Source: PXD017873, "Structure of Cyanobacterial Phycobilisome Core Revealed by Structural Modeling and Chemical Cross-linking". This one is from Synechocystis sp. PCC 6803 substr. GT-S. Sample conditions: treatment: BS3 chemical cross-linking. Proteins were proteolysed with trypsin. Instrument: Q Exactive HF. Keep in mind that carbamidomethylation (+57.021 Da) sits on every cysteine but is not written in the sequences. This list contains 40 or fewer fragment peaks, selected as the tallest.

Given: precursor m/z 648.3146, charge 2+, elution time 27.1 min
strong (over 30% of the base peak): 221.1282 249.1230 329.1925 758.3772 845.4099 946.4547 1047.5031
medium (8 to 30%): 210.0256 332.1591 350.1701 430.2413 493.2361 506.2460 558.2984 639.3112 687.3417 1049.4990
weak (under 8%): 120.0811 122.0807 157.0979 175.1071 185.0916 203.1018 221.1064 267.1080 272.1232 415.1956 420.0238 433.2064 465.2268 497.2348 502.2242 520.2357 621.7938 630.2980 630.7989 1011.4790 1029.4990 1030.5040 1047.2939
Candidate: TFTTSAEQTPGR
Confidence in the match: very strong, 99%
Modifications: none
Precursor mass error: -0.5 ppm
Taxon: Synechocystis sp.
Neutral mass: 1294.615 Da
Assignments: y3 (329.1925), y4 (430.2413), y5 (558.2984), y6 (687.3417), y7 (758.3772), y8 (845.4099), y9 (946.4547), y10 (1047.5031), b2 (249.1230), b3 (350.1701), y10-H2O (1029.4990), b3-H2O (332.1591), b4-H2O (433.2064), b5-H2O (520.2357), a2 (221.1282), p-H2O^2 (639.3112), internal TT-CO (175.1071), internal TT-H2O (185.0916), internal TT (203.1018), imm. F (120.0811), y10-H2O M+1 (1030.5040)